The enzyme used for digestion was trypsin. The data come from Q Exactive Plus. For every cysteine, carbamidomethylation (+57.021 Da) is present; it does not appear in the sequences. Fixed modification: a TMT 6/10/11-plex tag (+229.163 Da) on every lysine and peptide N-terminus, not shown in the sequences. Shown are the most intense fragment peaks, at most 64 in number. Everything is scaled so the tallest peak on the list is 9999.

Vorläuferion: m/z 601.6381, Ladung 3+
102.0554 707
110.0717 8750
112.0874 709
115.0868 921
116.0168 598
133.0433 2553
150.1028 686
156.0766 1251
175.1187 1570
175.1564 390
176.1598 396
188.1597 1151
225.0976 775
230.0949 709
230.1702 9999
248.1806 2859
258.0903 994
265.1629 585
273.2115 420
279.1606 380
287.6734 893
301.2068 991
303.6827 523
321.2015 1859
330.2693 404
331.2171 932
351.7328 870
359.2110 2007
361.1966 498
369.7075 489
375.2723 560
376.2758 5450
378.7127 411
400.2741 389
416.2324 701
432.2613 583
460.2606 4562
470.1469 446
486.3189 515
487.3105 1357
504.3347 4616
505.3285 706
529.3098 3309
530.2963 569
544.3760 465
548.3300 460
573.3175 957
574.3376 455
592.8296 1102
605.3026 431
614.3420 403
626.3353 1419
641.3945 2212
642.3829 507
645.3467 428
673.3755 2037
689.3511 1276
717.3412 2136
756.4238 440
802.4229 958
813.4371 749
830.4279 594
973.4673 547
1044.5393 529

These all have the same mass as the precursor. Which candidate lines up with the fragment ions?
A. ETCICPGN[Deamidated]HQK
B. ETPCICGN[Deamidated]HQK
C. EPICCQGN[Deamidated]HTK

Answer: B
How many b and y ions does each candidate match? 9 for A, 12 for B and 2 for C.

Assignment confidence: high
Marked peaks: 102.0554 [imm. E], 110.0717 [imm. H], 133.0433 [imm. C(cam)], 230.0949 [int PC-CO], 230.1702 [cleaved tag], 258.0903 [int PC], 321.2015 [y3++], 331.2171 [a1], 359.2110 [b1], 376.2758 [y1], 378.7127 [y4++], 432.2613 [a2], 460.2606 [b2], 470.1469 [int CGN[Deamidated]H], 487.3105 [y2-NH3], 504.3347 [y2], 529.3098 [a3], 641.3945 [y3], 689.3511 [a4], 717.3412 [b4], 756.4238 [y4], 813.4371 [y5], 830.4279 [b5], 973.4673 [y6]